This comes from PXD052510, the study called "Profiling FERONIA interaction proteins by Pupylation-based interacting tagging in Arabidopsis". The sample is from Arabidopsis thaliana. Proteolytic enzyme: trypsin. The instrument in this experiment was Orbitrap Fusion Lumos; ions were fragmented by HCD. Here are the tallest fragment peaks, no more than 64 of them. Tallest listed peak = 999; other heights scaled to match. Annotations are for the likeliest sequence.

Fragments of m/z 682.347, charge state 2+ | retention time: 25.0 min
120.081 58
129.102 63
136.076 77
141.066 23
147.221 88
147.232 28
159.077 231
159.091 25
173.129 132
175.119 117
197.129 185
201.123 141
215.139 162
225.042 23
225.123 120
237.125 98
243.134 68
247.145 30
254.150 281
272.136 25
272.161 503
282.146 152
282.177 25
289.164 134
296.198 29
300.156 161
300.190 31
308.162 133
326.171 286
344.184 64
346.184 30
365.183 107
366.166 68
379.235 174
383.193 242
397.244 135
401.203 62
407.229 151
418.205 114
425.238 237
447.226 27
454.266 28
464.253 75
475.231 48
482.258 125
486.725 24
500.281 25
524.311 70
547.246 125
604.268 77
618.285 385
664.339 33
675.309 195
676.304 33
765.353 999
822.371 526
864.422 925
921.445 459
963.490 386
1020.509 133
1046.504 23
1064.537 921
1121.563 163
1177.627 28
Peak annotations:
| m/z | ion |
|---|---|
| 175.119 | y1 +R |
| 289.164 | y2 +N |
| 418.205 | y3 +E |
| 547.246 | y4 +E |
| 618.285 | y5 +A |
| 765.353 | y6 +F |
| 864.422 | y7 +V |
| 963.490 | y8 +V |
| 1064.537 | y9 +T |
| 1177.627 | y10 +L |
| 300.156 | b2 +E[Carbamidomethyl]L |
| 401.203 | b3 +T |
| 272.136 | y2-NH3 |
| 282.146 | b2-H2O |
| 383.193 | b3-H2O |
| 159.077 | a1 |
| 272.161 | a2 |
| 173.129 | internal TV-CO |
| 197.129 | internal LT-H2O |
| 201.123 | internal TV |
| 215.139 | internal LT |
| 247.145 | internal VF |
| 300.190 | internal TVV |
| 447.226 | internal VFAE |
| 120.081 | imm(F) |
Top hit: E[Carbamidomethyl]LTVVFAEENR [35%]; or ELTVVFAE[Carbamidomethyl]ENR [25%]; or [Carbamidomethyl]-ELTVVFAEENR [10%]; or ELTVVFAEE[Carbamidomethyl]NR [5%]
Positional isomers that this scan does not fully resolve.